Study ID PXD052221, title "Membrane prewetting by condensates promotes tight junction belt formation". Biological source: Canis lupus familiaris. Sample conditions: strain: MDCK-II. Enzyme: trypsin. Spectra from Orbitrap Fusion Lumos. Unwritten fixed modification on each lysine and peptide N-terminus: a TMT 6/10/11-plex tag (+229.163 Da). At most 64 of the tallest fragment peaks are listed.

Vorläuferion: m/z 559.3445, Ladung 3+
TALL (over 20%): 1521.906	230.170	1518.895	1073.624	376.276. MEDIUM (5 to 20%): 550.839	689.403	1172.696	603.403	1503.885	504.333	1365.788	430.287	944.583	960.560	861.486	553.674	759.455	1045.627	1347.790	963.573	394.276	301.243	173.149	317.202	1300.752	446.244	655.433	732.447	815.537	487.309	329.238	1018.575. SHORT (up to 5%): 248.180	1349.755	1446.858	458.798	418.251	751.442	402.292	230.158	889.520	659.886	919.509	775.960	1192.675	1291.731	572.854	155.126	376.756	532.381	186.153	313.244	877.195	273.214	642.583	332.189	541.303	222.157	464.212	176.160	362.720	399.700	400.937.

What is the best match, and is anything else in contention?
* VKEEEVQK | 0.99

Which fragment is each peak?
230.17 [cleaved tag], 301.24 [a1+], 329.24 [b1+], 376.28 [y1+], 487.31 [y2-NH3+], 504.33 [y2+], 553.67 [precursor-NH3+++], 603.40 [y3+], 732.45 [y4+], 815.54 [b3+], 861.49 [y5+], 944.58 [b4+], 1045.63 [a5+], 1073.62 [b5+], 1172.70 [b6+], 1300.75 [b7+], 1347.79 [y7+]